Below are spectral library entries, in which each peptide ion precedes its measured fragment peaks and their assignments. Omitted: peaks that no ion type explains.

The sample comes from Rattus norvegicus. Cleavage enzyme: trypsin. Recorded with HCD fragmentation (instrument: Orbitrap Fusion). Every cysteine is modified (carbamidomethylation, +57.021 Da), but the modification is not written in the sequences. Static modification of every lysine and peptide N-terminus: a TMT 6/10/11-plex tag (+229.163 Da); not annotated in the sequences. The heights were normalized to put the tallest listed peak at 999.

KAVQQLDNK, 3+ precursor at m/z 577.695
[230.170] 999 = whole tag;
[294.217] 283 = b1(2+);
[329.736] 626 = b2(2+);
[376.276] 257 = y1;
[379.271] 598 = b3(2+);
[443.300] 714 = b4(2+);
[490.319] 796 = y2;
[507.329] 622 = b5(2+);
[563.871] 131 = b6(2+);
[572.021] 318 = precursor-NH3(3+);
[587.428] 210 = b1;
[605.346] 498 = y3;
[612.872] 91 = b7-NH3(2+);
[621.384] 421 = b7(2+);
[658.466] 226 = b2;
[718.430] 350 = y4;
[729.539] 85 = a3;
[757.534] 179 = b3;
[829.463] 119 = y5-NH3;
[846.488] 180 = y5;
[885.593] 191 = b4;
[957.520] 123 = y6-NH3;
[974.547] 132 = y6;
[1013.650] 113 = b5;
[1144.651] 108 = y8
Chance of being right: 99%